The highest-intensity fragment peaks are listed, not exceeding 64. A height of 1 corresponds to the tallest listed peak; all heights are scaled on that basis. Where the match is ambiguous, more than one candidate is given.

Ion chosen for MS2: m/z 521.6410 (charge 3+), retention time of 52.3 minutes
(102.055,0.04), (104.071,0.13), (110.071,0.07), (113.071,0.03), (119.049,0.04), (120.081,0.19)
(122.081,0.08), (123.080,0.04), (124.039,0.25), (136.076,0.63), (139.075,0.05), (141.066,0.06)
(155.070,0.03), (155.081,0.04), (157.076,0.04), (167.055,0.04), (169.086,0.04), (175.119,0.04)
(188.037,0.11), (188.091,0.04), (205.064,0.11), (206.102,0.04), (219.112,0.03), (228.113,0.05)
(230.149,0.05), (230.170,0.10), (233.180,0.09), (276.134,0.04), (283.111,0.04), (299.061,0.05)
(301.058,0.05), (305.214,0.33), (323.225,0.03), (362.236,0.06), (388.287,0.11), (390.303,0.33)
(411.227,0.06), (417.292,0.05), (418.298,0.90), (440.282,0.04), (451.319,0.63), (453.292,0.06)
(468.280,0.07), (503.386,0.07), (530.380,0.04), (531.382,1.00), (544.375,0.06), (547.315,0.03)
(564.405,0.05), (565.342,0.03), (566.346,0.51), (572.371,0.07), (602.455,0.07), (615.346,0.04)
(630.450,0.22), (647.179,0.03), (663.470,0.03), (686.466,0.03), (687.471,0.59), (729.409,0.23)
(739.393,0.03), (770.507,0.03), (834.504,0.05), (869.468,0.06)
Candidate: [TMTpro]-ILVGM[Oxidation]YDK[TMTpro]
Est. probability: 0.99
Close rivals: n/a
PTMs: a TMTpro tag on the N-terminus, oxidation on M5 and a TMTpro tag on K8
Formula: C59[13C]14H121N11[15N]4O19S
Calculated monoisotopic mass: 1561.9035 Da
Precursor mass error: -1.5 ppm
Backbone bonds with an ion: 7 of 7
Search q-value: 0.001
Protein match: Breast cancer anti-estrogen resistance protein 1 (BCAR1, P56945)
Position in protein: 62-69
Protein's organism: Homo sapiens
Order taken from the database: none
Fragment ions: {"b2": 531.382, "b1": 418.298, "Y immonium": 136.076, "y1": 451.319, "b4": 687.471, "y2": 566.346, "a1": 390.303, "whole tag": 305.214, "y3": 729.409, "b3": 630.450, "internal GM[Oxidation]": 205.064, "a3": 602.455, "a2": 503.386, "y5-CH4SO": 869.468, "b5": 834.504, "b5-CH4SO": 770.507}

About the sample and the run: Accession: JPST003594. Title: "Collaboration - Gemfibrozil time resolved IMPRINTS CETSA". The analysed material came from Homo sapiens. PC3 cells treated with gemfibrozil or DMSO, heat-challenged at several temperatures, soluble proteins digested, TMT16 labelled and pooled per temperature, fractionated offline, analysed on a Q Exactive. Conditions of this sample: strain: PC3; fraction: 17. Enzyme: trypsin. Acquisition details: instrument Q Exactive, fragmentation HCD.